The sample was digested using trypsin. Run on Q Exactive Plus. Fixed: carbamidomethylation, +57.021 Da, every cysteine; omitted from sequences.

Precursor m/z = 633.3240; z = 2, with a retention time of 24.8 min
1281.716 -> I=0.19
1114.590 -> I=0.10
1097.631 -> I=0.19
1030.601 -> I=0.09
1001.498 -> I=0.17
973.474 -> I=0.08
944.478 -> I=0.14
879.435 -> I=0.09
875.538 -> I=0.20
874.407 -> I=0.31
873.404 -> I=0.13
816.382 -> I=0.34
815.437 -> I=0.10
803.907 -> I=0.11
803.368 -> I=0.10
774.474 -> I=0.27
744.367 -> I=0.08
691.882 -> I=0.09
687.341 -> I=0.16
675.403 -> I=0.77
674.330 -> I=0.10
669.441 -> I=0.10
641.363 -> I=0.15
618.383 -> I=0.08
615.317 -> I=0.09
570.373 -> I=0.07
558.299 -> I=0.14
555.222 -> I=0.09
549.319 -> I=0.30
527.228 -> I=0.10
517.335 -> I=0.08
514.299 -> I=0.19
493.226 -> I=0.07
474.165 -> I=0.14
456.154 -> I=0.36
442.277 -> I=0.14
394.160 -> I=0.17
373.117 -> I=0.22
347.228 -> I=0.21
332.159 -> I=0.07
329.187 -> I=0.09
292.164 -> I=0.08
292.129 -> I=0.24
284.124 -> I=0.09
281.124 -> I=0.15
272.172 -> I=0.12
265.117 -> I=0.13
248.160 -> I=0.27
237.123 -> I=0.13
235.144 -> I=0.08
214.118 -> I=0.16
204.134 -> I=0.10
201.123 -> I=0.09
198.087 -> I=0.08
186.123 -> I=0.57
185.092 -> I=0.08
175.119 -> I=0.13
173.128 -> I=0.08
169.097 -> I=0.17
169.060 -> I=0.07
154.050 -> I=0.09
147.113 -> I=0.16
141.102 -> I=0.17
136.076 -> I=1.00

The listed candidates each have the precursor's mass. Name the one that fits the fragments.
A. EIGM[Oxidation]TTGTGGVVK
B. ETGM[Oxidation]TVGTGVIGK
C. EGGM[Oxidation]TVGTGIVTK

C - EGGM[Oxidation]TVGTGIVTK. A count of matched b and y ions gives 1 for A, 2 for B and 7 for C.

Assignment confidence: very high
Ion assignments: 147.11: y1, 169.06: b2-H2O, 248.16: y2, 347.23: y3, 373.12: b4-H2O, 474.17: b5-H2O, 517.34: y5, 618.38: y6, 675.40: y7, 774.47: y8